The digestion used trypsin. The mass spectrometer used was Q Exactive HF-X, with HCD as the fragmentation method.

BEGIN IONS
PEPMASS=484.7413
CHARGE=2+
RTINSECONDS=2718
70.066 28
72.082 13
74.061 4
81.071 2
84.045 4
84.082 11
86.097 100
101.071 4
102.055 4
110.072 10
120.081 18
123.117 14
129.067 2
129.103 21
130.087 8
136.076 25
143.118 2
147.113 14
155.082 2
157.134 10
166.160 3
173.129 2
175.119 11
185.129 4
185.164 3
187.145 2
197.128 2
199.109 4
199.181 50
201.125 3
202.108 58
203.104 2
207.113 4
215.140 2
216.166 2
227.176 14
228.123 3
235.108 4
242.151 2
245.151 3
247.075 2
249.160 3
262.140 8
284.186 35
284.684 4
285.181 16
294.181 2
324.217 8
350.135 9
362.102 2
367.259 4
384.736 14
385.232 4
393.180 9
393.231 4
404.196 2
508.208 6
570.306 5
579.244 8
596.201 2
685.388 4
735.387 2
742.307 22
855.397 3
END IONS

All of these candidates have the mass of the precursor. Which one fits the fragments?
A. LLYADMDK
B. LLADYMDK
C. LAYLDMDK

Choose A, LLYADMDK.

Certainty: high
Marked peaks:
84.082  immonium K-17
86.097  immonium L/I
129.103  y_1-18
130.087  y_1-17
136.076  immonium Y
147.113  y_1
199.181  a_2
207.113  internal-YA-28
227.176  b_2
235.108  internal-YA
247.075  internal-DM
262.140  y_2
350.135  internal-YAD
362.102  internal-DMD
393.180  y_3
508.208  y_4
579.244  y_5
742.307  y_6
855.397  y_7